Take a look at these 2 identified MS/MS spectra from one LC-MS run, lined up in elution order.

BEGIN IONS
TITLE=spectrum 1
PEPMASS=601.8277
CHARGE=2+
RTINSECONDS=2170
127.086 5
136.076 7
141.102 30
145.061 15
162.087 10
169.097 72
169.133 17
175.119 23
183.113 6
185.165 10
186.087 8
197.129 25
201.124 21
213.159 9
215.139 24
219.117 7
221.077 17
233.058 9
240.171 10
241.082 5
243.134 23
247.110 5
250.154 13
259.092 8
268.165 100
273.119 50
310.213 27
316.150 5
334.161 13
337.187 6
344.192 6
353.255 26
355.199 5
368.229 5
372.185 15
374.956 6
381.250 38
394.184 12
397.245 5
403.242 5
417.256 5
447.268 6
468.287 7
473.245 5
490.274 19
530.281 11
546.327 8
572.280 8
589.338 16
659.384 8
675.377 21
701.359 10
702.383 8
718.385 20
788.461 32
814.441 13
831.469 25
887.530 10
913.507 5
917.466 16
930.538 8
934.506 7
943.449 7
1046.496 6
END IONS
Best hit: SGQVLEVSGK(carb)R (85%)
Calculated monoisotopic mass: 1201.6415 Da
Peaks accounted for:
145.06: b2
175.12: y1
273.12: b3
316.15: int(EVS)
344.19: a4
372.19: b4
403.24: y3
473.25: y4-NH3
490.27: y4
589.34: y5
701.36: y6-NH3
718.39: y6
814.44: y7-NH3
831.47: y7
913.51: y8-NH3
930.54: y8

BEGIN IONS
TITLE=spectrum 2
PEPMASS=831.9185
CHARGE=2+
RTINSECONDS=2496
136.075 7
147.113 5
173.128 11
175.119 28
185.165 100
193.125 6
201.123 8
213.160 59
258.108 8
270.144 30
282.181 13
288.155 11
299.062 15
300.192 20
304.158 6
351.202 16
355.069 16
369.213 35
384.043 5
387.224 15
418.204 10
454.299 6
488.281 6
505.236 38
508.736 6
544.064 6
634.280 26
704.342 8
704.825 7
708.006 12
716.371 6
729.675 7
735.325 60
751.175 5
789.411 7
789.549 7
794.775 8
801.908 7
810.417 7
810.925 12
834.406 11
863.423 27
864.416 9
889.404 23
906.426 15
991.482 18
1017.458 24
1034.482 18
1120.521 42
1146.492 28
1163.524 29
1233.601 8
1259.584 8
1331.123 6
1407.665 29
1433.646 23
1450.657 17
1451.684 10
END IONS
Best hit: VISSIEQK(carb)TESNER (90%)
Calculated monoisotopic mass: 1661.8220 Da
Peaks accounted for:
173.13: int(IS-CO)
175.12: y1
185.17: a2
201.12: int(IS)
213.16: b2
258.11: int(EQ)
270.14: int(ISS-H2O)
282.18: b3-H2O
288.16: int(ISS)
300.19: b3
304.16: y2
369.21: b4-H2O
387.22: b4
418.20: y3
505.24: y4
508.74: y8-H2O²⁺
634.28: y5
735.33: y6
889.40: y7-NH3
906.43: y7
1017.46: y8-NH3
1034.48: y8
1146.49: y9-NH3
1163.52: y9
1259.58: y10-NH3
1433.65: y12-NH3
1450.66: y12

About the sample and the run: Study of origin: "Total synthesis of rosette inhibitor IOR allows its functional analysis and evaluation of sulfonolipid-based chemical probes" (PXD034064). The protease here was trypsin.